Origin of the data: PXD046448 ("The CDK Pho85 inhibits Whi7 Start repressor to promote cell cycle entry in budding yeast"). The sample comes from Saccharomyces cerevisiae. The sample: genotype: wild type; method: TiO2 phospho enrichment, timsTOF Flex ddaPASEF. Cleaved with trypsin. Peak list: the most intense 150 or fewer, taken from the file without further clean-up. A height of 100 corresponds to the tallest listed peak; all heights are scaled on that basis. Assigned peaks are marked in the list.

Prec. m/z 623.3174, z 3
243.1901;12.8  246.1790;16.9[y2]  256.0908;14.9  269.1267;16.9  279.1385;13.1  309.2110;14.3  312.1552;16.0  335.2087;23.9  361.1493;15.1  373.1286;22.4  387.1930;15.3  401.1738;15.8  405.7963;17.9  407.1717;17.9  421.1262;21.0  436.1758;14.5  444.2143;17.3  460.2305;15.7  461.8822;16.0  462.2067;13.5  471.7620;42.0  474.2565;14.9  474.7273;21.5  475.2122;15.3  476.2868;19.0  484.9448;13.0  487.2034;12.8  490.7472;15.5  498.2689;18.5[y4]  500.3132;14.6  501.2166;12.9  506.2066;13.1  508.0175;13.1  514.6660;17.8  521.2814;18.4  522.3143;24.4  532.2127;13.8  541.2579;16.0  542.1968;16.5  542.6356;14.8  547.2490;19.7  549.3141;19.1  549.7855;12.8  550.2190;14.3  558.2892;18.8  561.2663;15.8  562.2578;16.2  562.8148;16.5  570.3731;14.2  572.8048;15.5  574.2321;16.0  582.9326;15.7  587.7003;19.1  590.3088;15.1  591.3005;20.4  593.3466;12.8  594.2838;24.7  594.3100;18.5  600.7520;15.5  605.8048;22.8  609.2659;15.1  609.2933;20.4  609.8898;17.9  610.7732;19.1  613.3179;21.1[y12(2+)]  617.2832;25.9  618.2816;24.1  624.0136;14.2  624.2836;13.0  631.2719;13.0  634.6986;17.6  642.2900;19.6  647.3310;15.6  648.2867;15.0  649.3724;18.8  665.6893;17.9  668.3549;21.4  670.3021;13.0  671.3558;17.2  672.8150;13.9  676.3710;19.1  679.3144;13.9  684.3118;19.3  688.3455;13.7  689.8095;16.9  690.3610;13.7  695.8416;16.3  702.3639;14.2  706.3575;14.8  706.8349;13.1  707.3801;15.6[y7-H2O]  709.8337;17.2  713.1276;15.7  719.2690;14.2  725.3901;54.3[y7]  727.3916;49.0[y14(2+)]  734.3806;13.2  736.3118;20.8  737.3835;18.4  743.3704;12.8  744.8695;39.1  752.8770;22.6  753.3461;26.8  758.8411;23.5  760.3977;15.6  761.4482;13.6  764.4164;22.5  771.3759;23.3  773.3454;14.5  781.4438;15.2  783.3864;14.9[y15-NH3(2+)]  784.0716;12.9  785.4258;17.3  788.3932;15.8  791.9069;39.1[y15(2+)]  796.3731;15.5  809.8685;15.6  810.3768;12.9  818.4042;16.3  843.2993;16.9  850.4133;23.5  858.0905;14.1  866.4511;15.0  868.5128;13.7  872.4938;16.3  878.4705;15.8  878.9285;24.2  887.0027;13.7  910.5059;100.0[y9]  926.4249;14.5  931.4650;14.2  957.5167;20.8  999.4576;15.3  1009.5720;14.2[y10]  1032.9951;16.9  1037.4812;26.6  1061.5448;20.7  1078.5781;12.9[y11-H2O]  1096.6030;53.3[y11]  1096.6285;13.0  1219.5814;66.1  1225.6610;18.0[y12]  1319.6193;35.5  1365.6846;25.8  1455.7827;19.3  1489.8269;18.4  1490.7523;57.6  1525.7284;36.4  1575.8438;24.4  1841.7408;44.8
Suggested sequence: DAVEDLESVGKGAVHDVK
Est. probability: 0.90
Other contenders: nothing close
Modifications: none | Molecular formula: C79H130N22O30 | Calculated mass: 1866.9323 Da | Mass error: -1.0 ppm | Intensity explained: 14% | Source protein: Dermcidin (DCD, P81605) | Measured neutral mass: 1866.930 Da